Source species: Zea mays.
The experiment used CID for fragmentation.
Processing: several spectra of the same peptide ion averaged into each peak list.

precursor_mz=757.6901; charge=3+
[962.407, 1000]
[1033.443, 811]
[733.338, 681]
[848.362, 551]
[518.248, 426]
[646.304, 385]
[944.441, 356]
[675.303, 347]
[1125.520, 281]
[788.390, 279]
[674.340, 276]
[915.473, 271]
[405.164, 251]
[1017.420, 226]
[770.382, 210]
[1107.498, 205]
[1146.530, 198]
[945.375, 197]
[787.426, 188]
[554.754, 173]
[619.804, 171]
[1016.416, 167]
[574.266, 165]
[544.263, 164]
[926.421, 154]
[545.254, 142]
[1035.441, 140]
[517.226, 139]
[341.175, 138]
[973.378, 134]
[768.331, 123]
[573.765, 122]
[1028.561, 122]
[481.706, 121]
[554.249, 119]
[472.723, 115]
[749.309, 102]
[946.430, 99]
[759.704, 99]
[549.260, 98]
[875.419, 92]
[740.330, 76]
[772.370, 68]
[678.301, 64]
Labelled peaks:
  405.164 y3 +DDR
  518.248 y4 +L
  646.304 y5 +Q
  733.338 y6 +S
  848.362 y7 +D
  962.407 y8 +N
  481.706 y8++
  1033.443 y9 +A
  517.226 y9++
  1146.530 y10 +L
  573.765 y10++
  544.263 b6
  675.303 b7 +M
  788.390 b8 +I
  875.419 b9 +S
  1125.520 b11 +SY
  945.375 y8-NH3
  1016.416 y9-NH3
  341.175 b4-H2O
  770.382 b8-H2O
  944.441 b10-H2O
  1107.498 b11-H2O
  574.266 y10++ isotope
Peptide call: ATSVGQMISSYLANDSQLDDR
Match probability: 99%
Modified residues: none
Formula: C93H151N27O37S
Monoisotopic mass: 2270.0485 Da
Backbone bonds with an ion: 12 of 20
Order not shown by the fragments: A1-Q6, S10-Y11, D19-R21